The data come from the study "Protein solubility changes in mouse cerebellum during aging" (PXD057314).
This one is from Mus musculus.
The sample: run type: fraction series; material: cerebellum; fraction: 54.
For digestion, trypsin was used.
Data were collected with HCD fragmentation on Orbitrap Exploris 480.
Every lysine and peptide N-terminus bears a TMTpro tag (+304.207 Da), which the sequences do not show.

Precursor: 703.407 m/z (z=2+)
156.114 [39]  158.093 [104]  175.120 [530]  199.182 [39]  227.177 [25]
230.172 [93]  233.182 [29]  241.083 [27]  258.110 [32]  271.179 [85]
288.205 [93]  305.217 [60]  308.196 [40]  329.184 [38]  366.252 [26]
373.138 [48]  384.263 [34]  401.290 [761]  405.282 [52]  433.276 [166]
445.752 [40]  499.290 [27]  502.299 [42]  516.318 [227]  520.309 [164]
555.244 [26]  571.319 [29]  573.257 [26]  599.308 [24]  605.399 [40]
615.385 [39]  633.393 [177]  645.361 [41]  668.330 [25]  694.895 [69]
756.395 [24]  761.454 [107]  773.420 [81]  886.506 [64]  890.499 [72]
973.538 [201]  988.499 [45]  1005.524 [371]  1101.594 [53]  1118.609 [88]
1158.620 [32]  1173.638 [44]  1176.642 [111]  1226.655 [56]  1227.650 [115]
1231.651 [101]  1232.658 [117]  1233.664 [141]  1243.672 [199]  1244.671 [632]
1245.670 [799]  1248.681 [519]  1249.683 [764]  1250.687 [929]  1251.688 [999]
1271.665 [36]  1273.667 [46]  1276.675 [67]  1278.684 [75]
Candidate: QSLQEDLLR
ID confidence: secure
Calculated mass: 1404.7897 Da; Matched intensity: 38%; Bond coverage: 8 of 8; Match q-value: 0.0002; Stretches of unproven order: none
Assignments: y1 at 175.120; y2 at 288.205; y3 at 401.290; y4 at 516.318; y5 at 645.361; y6 at 773.420; y7 at 886.506; y8 at 973.538; b1 at 433.276; b2 at 520.309; b3 at 633.393; b4 at 761.454; b5 at 890.499; b6 at 1005.524; b7 at 1118.609; y1-NH3 at 158.093; y2-NH3 at 271.179; y3-NH3 at 384.263; y4-NH3 at 499.290; y6-NH3 at 756.395; b2-H2O at 502.299; b3-H2O at 615.385; b6-NH3 at 988.499; a1 at 405.282; a3 at 605.399; parent-NH3 2+ at 694.895; int. SLQ at 329.184; int. QED at 373.138; cleaved tag at 305.217